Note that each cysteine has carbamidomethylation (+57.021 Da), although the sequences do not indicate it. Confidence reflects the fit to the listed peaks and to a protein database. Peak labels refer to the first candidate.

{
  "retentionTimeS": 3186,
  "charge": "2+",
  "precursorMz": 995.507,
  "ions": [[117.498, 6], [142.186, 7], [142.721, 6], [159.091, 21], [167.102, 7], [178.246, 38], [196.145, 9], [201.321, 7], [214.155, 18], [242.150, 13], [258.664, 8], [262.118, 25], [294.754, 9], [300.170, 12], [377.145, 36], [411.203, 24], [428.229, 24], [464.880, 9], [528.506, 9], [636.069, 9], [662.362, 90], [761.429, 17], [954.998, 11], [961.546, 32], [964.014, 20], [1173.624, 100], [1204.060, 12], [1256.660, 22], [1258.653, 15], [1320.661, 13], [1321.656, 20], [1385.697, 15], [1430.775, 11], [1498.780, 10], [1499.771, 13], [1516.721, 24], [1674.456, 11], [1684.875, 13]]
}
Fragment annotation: {"y5": 662.362, "y6 +V": 761.429, "y8 +SI": 961.546, "y10 +PD": 1173.624, "y11 +M[Oxidation]": 1320.661, "b2 +QI": 242.150, "b3 +W": 428.229, "y11-CH4SO": 1256.660, "y12-CH4SO": 1385.697, "y13-CH4SO": 1498.780, "y14-CH4SO": 1684.875, "b3-NH3": 411.203, "a2": 214.155, "int. IW": 300.170, "immonium W": 159.091, "y11 isotope": 1321.656, "y13-CH4SO isotope": 1499.771}
Likeliest peptide: QIWLEM[Oxidation]PDSIVPYLNR
Confidence in the match: 90%
Modified residues: oxidation on M6
Calculated mass: 1989.0030 Da
Cleavages seen: 7 of 15
Residues the ladder does not order: Q1-I2, L4-E5, P7-D8, S9-I10, P12-R16

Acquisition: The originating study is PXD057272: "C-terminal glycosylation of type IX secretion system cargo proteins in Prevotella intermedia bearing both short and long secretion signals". Species sampled: Prevotella intermedia ATCC 25611 = DSM 20706. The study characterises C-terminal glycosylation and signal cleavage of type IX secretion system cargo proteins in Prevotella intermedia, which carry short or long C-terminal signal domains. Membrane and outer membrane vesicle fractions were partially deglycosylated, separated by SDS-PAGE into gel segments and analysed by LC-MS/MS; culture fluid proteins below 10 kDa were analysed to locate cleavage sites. Sample details: strain: ATCC 25611; medium: brain-heart infusion and tryptic soy broth with hemin, vitamin K and cysteine; time: 24 h growth. Peptides were produced with trypsin as the protease. Fragmentation: HCD; instrument: Orbitrap Fusion Lumos.